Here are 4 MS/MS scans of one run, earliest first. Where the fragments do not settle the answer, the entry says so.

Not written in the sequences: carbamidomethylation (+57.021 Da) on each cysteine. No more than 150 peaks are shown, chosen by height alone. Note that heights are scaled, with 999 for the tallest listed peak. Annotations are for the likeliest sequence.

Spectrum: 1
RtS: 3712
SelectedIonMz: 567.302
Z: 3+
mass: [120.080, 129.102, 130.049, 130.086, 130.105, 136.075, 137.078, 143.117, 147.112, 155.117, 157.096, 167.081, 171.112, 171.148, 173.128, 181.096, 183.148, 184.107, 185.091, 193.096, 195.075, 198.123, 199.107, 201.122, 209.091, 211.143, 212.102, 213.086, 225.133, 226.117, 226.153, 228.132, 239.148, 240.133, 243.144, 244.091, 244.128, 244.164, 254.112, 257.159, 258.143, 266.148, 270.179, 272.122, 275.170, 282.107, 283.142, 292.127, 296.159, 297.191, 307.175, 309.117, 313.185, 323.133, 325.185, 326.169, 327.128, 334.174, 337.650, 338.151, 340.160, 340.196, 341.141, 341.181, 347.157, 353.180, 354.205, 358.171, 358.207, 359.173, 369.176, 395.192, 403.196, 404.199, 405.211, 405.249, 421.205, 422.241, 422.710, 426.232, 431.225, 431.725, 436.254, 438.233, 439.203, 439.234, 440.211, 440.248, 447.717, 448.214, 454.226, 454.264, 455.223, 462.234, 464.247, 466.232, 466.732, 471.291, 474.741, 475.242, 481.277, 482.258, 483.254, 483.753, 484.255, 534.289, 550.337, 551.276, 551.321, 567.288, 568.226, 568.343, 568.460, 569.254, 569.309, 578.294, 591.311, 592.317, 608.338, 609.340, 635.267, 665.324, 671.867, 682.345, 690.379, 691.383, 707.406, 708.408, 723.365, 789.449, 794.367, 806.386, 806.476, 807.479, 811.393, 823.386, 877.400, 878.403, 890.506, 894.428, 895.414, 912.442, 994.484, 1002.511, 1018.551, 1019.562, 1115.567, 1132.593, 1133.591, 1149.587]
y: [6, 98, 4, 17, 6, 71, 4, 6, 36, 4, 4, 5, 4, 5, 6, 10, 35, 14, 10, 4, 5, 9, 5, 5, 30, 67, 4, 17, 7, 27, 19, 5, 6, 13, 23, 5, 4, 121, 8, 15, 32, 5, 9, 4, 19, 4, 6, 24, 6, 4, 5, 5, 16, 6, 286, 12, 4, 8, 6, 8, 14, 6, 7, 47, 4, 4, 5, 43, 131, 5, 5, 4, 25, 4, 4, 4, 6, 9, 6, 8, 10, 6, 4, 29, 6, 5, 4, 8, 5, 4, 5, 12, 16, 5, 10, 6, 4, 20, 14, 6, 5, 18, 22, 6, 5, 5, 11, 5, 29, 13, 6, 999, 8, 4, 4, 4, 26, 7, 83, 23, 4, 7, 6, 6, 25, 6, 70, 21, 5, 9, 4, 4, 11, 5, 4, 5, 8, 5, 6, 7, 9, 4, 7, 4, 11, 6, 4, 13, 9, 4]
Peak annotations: 147.112 [y1] | 275.170 [y2] | 438.233 [y3] | 551.321 [y4] | 608.338 [y5] | 707.406 [y6] | 354.205 [y6++] | 806.476 [y7] | 1018.551 [y9] | 1132.593 [y10] | 671.867 [y12++] | 243.144 [b2] | 358.171 [b3] | 455.223 [b4] | 682.345 [b6] | 811.393 [b7] | 894.428 [b8] | 447.717 [b8++] | 1149.587 [b11] | 129.102 [y1-H2O] | 130.086 [y1-NH3] | 257.159 [y2-H2O] | 258.143 [y2-NH3] | 421.205 [y3-NH3] | 534.289 [y4-NH3] | 591.311 [y5-NH3] | 296.159 [y5-NH3++] | 690.379 [y6-NH3] | 789.449 [y7-NH3] | 436.254 [y8-H2O++] | 1115.567 [y10-NH3] | 225.133 [b2-H2O] | 226.117 [b2-NH3] | 340.160 [b3-H2O] | 341.141 [b3-NH3] | 551.276 [b5-NH3] | 665.324 [b6-NH3] | 794.367 [b7-NH3] | 877.400 [b8-NH3] | 439.203 [b8-NH3++] | 270.179 [int(VGL)] | 309.117 [int(NET[Dehydrated]-H2O)] | 325.185 [int(PLN)] | 326.169 [int(DPL)] | 327.128 [int(NET[Dehydrated])] | 334.174 [int(GLY)] | 341.181 [int(KDP)] | 405.211 [int(LYQ)] | 440.211 [int(DPLN)] | 454.226 [int(PLNE)] | 454.264 [int(KDPL)] | 462.234 [int(GLYQ)] | 136.075 [imm Y] | 130.105 [y1-H2O iso1] | 137.078 [imm Y iso1] | 359.173 [b3 iso1] | 439.234 [y3 iso1] | 448.214 [b8++ iso1] | 592.317 [y5-NH3 iso1] | 609.340 [y5 iso1] | 691.383 [y6-NH3 iso1] | 708.408 [y6 iso1] | 807.479 [y7 iso1] | 878.403 [b8-NH3 iso1] | 1019.562 [y9 iso1] | 1133.591 [y10 iso1]
Candidates:
* NKDPLNET[Dehydrated]VVGLYQK (confidence 0.80)
* NKDPLNE[Dehydrated]TVVGLYQK (confidence 0.10)

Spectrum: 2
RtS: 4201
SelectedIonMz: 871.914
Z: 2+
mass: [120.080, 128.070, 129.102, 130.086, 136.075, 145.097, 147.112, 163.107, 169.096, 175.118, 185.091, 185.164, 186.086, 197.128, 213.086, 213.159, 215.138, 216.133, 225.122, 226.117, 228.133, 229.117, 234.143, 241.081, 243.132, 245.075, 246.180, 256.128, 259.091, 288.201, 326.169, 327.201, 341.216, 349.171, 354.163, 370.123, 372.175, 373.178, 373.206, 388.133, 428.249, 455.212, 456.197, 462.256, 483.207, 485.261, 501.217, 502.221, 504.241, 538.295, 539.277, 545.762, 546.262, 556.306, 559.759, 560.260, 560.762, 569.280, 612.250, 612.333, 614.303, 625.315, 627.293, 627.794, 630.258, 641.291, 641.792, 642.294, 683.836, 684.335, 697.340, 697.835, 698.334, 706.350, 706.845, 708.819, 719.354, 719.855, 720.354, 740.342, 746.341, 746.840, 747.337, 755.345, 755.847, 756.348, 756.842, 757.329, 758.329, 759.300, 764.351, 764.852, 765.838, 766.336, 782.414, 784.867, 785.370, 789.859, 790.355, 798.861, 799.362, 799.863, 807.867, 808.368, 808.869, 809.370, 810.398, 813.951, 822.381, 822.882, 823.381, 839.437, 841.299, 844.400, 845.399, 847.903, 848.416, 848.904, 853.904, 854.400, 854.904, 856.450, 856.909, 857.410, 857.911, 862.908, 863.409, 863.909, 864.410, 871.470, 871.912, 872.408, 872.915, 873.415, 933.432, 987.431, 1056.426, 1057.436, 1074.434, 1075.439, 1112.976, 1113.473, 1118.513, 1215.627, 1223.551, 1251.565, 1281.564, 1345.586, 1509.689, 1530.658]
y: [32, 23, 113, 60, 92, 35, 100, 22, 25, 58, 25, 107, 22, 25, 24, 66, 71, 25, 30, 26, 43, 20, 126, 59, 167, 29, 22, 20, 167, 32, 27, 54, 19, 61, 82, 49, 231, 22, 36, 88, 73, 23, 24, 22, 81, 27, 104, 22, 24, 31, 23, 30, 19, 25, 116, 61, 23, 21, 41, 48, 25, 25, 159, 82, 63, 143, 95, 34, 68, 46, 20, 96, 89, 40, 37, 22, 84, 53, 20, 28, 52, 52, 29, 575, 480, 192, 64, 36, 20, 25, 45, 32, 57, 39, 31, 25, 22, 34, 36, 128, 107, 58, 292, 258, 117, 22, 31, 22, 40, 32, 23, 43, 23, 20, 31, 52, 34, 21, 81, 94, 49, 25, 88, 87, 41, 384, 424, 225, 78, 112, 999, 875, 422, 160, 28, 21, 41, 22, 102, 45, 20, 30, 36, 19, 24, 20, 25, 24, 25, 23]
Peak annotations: 147.112 [y1] | 234.143 [y2] | 349.171 [y3] | 462.256 [y4] | 625.315 [y5] | 810.398 [y7] | 1074.434 [y9] | 1345.586 [y12] | 708.819 [y13++] | 1530.658 [y14] | 765.838 [y14++] | 822.381 [y15++] | 213.159 [b2] | 327.201 [b3] | 556.306 [b6] | 933.432 [b9] | 1118.513 [b11] | 1281.564 [b12] | 1509.689 [b14] | 129.102 [y1-H2O] | 130.086 [y1-NH3] | 216.133 [y2-H2O] | 1056.426 [y9-H2O] | 757.329 [y14-NH3++] | 538.295 [b6-H2O] | 539.277 [b6-NH3] | 185.164 [a2] | 862.908 [precursor-H2O++] | 871.912 [precursor++] | 136.075 [imm Y] | 766.336 [y14++ iso1] | 822.882 [y15++ iso1] | 823.381 [y15++ iso2] | 863.409 [precursor-H2O++ iso1] | 863.909 [precursor-H2O++ iso2] | 864.410 [precursor-H2O++ iso3] | 872.408 [precursor++ iso1] | 872.915 [precursor++ iso2] | 873.415 [precursor++ iso3] | 1057.436 [y9-H2O iso1] | 1075.439 [y9 iso1]
Candidates:
* VLNASAIPEGQYIDSK with a calcium ion in place of two protons (+37.947 Da); the site is not settled (confidence 0.90)
Protein match: Myosin-2 (Myh2, G3UW82)

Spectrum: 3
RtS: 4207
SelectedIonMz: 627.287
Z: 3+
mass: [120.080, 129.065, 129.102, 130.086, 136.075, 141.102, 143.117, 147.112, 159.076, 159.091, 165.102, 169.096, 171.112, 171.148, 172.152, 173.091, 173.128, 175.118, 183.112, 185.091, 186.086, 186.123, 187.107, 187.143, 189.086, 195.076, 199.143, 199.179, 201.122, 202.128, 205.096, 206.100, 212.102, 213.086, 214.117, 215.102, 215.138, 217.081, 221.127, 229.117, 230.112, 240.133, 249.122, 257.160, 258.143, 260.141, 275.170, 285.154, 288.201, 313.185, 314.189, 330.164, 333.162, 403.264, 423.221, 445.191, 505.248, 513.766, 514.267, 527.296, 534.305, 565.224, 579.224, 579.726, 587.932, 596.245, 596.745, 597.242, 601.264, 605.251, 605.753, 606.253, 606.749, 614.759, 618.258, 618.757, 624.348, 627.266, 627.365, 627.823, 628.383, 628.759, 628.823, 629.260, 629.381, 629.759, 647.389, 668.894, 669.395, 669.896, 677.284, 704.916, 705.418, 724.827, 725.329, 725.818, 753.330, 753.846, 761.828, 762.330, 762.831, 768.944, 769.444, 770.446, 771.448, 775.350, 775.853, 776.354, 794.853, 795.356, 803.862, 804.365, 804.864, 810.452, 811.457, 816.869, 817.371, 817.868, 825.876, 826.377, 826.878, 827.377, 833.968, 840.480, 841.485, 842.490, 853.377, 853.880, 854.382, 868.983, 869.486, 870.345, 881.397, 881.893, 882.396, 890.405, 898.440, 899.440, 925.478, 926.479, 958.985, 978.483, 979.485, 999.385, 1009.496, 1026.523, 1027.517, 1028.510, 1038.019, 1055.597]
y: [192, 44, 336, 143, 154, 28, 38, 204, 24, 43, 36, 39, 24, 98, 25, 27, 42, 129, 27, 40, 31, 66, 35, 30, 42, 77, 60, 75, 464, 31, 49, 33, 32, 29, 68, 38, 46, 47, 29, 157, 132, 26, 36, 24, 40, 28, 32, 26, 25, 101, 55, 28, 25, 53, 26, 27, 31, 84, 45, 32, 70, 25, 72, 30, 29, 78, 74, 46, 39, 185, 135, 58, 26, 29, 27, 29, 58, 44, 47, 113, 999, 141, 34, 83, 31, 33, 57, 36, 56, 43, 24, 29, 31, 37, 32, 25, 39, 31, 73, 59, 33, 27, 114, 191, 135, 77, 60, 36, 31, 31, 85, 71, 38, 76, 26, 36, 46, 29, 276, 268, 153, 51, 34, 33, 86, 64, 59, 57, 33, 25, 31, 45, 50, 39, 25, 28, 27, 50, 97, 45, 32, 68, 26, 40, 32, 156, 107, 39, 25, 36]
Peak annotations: 147.112 [y1] | 527.296 [y4] | 624.348 [y5] | 724.827 [y13++] | 775.350 [y14++] | 825.876 [y15++] | 230.112 [b2] | 129.102 [y1-H2O] | 130.086 [y1-NH3] | 816.869 [y15-H2O++] | 881.397 [y16-NH3++] | 212.102 [b2-H2O] | 213.086 [b2-NH3] | 159.091 [imm W] | 725.329 [y13++ iso1] | 775.853 [y14++ iso1] | 776.354 [y14++ iso2] | 817.371 [y15-H2O++ iso1] | 817.868 [y15-H2O++ iso2] | 826.377 [y15++ iso1] | 826.878 [y15++ iso2] | 827.377 [y15++ iso3] | 881.893 [y16-NH3++ iso1] | 882.396 [y16-NH3++ iso2]
Candidates:
* TQTTTMATGPEVPPPWK with a calcium ion in place of two protons (+37.947 Da) (unlocalised) (confidence 0.40)

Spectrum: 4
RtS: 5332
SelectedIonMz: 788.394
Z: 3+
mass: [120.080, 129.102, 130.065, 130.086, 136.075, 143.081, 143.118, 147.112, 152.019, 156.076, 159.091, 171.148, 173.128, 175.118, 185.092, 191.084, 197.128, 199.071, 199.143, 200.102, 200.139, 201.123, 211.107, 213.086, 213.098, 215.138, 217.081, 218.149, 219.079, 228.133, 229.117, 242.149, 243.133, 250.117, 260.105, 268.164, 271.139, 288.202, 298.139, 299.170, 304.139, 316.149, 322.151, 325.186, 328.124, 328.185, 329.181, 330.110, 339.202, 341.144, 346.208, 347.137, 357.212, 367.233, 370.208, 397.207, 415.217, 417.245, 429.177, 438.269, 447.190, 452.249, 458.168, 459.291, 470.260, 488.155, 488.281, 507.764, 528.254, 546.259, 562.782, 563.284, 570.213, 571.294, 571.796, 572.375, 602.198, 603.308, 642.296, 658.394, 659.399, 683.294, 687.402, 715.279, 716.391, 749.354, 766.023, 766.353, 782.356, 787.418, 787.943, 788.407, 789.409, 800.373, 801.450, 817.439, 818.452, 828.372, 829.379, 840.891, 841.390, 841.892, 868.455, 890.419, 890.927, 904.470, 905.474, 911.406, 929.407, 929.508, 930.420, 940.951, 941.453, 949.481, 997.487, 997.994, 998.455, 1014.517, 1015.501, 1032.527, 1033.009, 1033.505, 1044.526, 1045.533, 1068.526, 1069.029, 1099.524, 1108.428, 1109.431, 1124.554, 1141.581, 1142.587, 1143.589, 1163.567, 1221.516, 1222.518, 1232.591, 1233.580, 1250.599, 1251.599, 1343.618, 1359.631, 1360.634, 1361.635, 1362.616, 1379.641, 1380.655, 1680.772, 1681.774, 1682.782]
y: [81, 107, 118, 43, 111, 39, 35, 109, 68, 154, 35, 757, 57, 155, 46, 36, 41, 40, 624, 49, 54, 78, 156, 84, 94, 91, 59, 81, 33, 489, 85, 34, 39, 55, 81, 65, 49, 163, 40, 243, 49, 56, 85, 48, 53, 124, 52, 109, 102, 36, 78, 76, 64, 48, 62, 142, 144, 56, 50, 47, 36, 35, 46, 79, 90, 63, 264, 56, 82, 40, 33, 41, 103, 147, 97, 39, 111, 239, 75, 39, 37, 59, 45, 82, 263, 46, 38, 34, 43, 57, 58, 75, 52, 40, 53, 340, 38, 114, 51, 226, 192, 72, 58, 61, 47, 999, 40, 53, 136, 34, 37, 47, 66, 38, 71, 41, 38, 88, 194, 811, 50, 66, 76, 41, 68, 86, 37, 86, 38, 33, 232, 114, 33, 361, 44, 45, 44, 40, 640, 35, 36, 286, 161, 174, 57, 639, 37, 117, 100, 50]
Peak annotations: 156.076 [y1] | 213.098 [y2] | 328.124 [y3] | 488.155 [y4] | 602.198 [y5] | 715.279 [y6] | 828.372 [y7] | 929.407 [y8] | 1099.524 [y10] | 1359.631 [y12] | 1680.772 [y15] | 840.891 [y15++] | 890.419 [y16++] | 940.951 [y17++] | 997.487 [y18++] | 1033.009 [y19++] | 1068.526 [y20++] | 228.133 [b2] | 299.170 [b3] | 370.208 [b4] | 911.406 [y8-H2O] | 211.107 [b2-NH3] | 929.508 [b18-H2O++] | 200.139 [a2] | 271.139 [int(QAA)] | 304.139 [int(PSH-H2O)] | 322.151 [int(PSH)] | 357.212 [int(AALT)] | 136.075 [imm Y] | 829.379 [y7 iso1] | 841.390 [y15++ iso1] | 841.892 [y15++ iso2] | 890.927 [y16++ iso1] | 941.453 [y17++ iso1] | 997.994 [y18++ iso1] | 1033.505 [y19++ iso1] | 1069.029 [y20++ iso1] | 1360.634 [y12 iso1] | 1361.635 [y12 iso2] | 1681.774 [y15 iso1] | 1682.782 [y15 iso2]
Candidates:
* VQAALTVPSHPYGITLLNCDGH (confidence 0.99)
Modified residues: only the fixed ones
Formula: C104H163N29O32S
Backbone bonds with an ion: 16 of 21
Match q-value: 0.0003
Protein match: Myomesin 2 (Myom2, Q14BI5)

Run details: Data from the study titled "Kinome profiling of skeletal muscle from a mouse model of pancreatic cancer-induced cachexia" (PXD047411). The biological source of the sample is Mus musculus. The sample: strain: C57BL/6J; material: quadriceps muscle; extract: multiplexed kinase inhibitor bead enrichment. Protein digestion was performed with trypsin. Spectra from Q Exactive HF, fragmentation method HCD.